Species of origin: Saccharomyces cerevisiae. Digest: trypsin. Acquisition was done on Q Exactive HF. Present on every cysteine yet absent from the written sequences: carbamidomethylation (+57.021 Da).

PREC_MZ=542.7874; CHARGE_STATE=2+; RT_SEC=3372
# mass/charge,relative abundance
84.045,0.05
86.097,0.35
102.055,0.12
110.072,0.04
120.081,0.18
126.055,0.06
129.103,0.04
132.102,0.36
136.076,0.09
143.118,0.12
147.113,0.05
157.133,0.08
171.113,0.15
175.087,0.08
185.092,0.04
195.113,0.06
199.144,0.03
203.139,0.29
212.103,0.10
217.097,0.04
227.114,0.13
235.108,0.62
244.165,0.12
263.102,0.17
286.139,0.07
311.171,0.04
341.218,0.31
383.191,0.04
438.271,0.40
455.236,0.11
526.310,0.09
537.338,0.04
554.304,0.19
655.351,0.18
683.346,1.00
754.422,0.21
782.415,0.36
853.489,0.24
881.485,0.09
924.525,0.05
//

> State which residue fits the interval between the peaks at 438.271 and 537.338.
Measured gap 99.067 versus residue mass 99.068: a match to valine (V).

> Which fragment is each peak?
y1 +K = 147.113; y2 +P = 244.165; y3 +P = 341.218; y4 +P = 438.271; y5 +V = 537.338; b2 +DF = 263.102; y1-18 = 129.103; a2 = 235.108; internal VAD = 286.139; internal ADVP = 383.191; imm. F = 120.081

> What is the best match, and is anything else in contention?
DFVADVPPPK
Match confidence: 99%
Could also be: n/a

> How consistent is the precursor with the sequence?
The m/z should be 542.7873 in theory, so the error is +0.2 ppm.

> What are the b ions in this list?
b2.